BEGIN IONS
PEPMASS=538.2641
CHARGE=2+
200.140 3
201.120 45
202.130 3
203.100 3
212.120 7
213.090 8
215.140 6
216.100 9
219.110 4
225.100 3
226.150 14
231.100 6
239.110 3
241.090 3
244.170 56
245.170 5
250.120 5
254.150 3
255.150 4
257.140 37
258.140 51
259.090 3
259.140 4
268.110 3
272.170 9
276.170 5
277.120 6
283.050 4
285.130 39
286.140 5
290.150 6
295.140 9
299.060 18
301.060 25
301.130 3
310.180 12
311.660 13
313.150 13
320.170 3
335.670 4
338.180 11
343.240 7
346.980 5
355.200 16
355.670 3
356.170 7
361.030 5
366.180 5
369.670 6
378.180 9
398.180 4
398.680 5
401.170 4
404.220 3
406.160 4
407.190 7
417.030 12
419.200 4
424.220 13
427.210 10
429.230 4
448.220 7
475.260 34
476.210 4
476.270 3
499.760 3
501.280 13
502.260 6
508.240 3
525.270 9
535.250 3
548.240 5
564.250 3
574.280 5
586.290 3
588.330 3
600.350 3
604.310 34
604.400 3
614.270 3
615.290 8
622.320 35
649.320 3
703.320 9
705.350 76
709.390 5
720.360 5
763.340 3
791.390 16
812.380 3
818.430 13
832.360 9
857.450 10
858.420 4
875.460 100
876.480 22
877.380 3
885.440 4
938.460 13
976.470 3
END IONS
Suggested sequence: HFAAFEEPK [firm, 99%]
Mods: none
Intensity explained: 22%
Bond coverage: 7 of 8
Protein: Epoxide hydrolase 1 (Ephx1, P07687)
Residues: 431-439
Residues whose order the peaks leave open: P8-K9
Explained peaks:
mz,ion
244.170,y2
257.140,a2
285.130,b2
290.150,FAA internal
355.200,y3-H2O
356.170,b3
406.160,FEE internal
427.210,b4
502.260,y4
574.280,b5
649.320,y5
703.320,b6
720.360,y6
791.390,y7
832.360,b7
938.460,y8

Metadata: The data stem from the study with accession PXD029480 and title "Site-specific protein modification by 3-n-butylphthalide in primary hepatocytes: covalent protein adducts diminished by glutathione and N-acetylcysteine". Sample organism: Rattus norvegicus. Proteolysis: trypsin. Spectra were acquired on Q Exactive HF-X.